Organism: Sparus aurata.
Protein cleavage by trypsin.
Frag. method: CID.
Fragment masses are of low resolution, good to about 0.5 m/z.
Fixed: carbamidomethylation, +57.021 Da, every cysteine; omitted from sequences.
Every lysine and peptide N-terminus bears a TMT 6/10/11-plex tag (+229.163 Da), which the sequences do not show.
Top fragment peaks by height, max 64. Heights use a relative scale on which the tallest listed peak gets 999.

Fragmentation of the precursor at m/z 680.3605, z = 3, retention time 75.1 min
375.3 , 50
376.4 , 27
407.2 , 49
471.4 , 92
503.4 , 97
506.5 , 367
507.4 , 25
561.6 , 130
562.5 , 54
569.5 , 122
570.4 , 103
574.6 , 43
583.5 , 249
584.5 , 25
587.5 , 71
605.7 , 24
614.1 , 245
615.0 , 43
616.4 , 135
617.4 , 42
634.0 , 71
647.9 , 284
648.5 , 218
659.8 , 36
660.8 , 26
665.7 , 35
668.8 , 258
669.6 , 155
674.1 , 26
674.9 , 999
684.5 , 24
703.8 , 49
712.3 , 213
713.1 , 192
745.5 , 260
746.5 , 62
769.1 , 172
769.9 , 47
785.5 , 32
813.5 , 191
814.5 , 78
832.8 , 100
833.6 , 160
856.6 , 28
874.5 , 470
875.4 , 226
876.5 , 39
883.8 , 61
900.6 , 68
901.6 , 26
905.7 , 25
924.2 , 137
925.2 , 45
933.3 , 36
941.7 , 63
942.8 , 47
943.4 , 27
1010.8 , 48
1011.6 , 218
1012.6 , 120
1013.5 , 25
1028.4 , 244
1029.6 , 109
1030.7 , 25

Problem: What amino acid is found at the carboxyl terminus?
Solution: Arginine (R).

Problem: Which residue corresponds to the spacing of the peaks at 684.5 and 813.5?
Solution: The observed gap, 129.0, agrees with the residue mass of glutamate (E), 129.0.

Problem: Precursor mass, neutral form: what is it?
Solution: Taking the proton mass 1.00728 off the m/z and then multiplying by 3 gives 2038.060 Da.

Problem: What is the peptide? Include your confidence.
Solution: LQVNESQHEELQTVR, probability 99%

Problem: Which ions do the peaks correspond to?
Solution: y3 at 375.3; b2 at 471.4; y4 at 503.4; y8(2+) at 506.5; b8(2+) at 583.5; y10(2+) at 614.1; y5 at 616.4; y5+i at 617.4; b9(2+) at 647.9; b4 at 684.5; b10(2+) at 712.3; y6 at 745.5; y6+i at 746.5; b11(2+) at 769.1; b5 at 813.5; b5+i at 814.5; b12(2+) at 832.8; y7 at 874.5; y7+i at 875.4; b6 at 900.6; b6+i at 901.6; b14-18(2+) at 924.2; y8 at 1011.6; y8+i at 1012.6

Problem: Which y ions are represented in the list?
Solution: y3, y4, y5, y6, y7, y8 and y10.

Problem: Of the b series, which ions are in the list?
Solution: b2, b4, b5, b6, b8, b9, b10, b11 and b12.